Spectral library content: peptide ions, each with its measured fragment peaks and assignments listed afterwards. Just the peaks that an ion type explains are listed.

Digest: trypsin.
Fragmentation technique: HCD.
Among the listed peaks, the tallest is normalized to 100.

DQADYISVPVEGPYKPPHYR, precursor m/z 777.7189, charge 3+
1. 110.072 : 6 H immonium
2. 136.076 : 41 Y immonium
3. 169.134 : 17 int. VP-CO
4. 175.120 : 15 y1
5. 197.129 : 14 int. VP
6. 201.124 : 7 int. IS
7. 216.098 : 8 a2
8. 226.083 : 12 b2-H2O
9. 227.067 : 23 b2-NH3
10. 244.094 : 94 b2
11. 249.161 : 9 int. YI-CO
12. 251.103 : 7 int. DY-CO
13. 277.154 : 6 int. YI
14. 279.098 : 12 int. DY
15. 298.103 : 6 b3-NH3
16. 315.131 : 19 b3
17. 326.172 : 13 int. PVE
18. 346.178 : 11 int. YIS-H2O
19. 350.136 : 11 int. ADY
20. 364.190 : 6 int. YIS
21. 383.194 : 8 int. PVEG
22. 389.220 : 5 int. PYK
23. 392.185 : 5 int. DYI
24. 413.132 : 12 b4-NH3
25. 430.158 : 21 b4
26. 446.243 : 6 int. GPYK
27. 557.794 : 15 y9++
28. 572.295 : 7 y4
29. 593.220 : 8 b5
30. 622.319 : 16 y10++
31. 669.349 : 78 y5
32. 671.843 : 5 y11++
33. 720.378 : 100 y12++
34. 769.912 : 11 y13++
35. 770.414 : 11 y13++ isotope
36. 797.451 : 7 y6
37. 813.427 : 21 y14++
38. 869.972 : 14 y15++
39. 951.494 : 7 y16++
40. 1044.533 : 5 y18++
41. 1057.564 : 16 y8
42. 1114.584 : 34 y9
43. 1243.620 : 18 y10
44. 1342.689 : 7 y11
45. 1439.750 : 72 y12
46. 1625.834 : 5 y14
ID confidence: very strong, 99%

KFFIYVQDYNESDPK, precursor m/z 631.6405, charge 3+
1. 120.081 : 72 F immonium
2. 129.103 : 58 y1-H2O
3. 130.087 : 16 y1-NH3
4. 136.076 : 100 Y immonium
5. 147.113 : 30 y1
6. 226.156 : 14 y2-H2O
7. 244.166 : 69 y2
8. 536.327 : 11 b4
9. 571.298 : 6 int. FFIY
10. 689.313 : 11 y6
11. 699.393 : 20 b5
12. 798.464 : 9 b6
13. 852.373 : 6 y7
14. 967.401 : 10 y8
ID confidence: very strong, 99%

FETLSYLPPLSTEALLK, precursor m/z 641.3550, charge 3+
1. 120.081 : 73 F immonium
2. 129.103 : 17 y1-H2O
3. 130.087 : 10 y1-NH3
4. 136.076 : 31 Y immonium
5. 147.114 : 26 y1
6. 187.146 : 9 y3++
7. 249.125 : 23 a2
8. 260.197 : 15 y2
9. 277.120 : 22 b2
10. 308.200 : 9 int. LPP
11. 346.178 : 10 int. LSY-H2O
12. 360.156 : 16 b3-H2O
13. 364.188 : 11 int. LSY
14. 378.167 : 13 b3
15. 389.169 : 8 int. STEA
16. 444.321 : 8 y4
17. 486.295 : 32 y9++
18. 534.821 : 100 y10++
19. 599.307 : 10 int. PLSTEA
20. 625.324 : 9 int. PPLSTE
21. 674.412 : 9 y6
22. 723.338 : 11 b6-H2O
23. 761.444 : 33 y7
24. 836.416 : 8 b7-H2O
25. 874.534 : 17 y8
26. 971.583 : 58 y9
27. 1068.637 : 44 y10
ID confidence: very strong, 99%

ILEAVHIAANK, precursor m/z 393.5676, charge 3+
1. 110.072 : 98 H immonium
2. 129.103 : 100 y1-H2O
3. 130.087 : 31 y1-NH3
4. 147.114 : 45 y1
5. 199.182 : 71 a2
6. 227.177 : 11 b2
7. 244.132 : 11 y2-NH3
8. 261.156 : 19 y2
9. 308.174 : 16 int. AVH
10. 314.173 : 29 int. LEA
11. 322.188 : 11 int. HIA
12. 327.192 : 40 y6++
13. 332.195 : 11 y3
14. 403.232 : 44 y4
15. 412.246 : 16 y8++
16. 437.215 : 20 int. EAVH
17. 467.762 : 18 y9-H2O++
18. 516.317 : 28 y5
19. 653.375 : 43 y6
20. 752.445 : 11 y7
21. 823.486 : 17 y8
ID confidence: very strong, 99%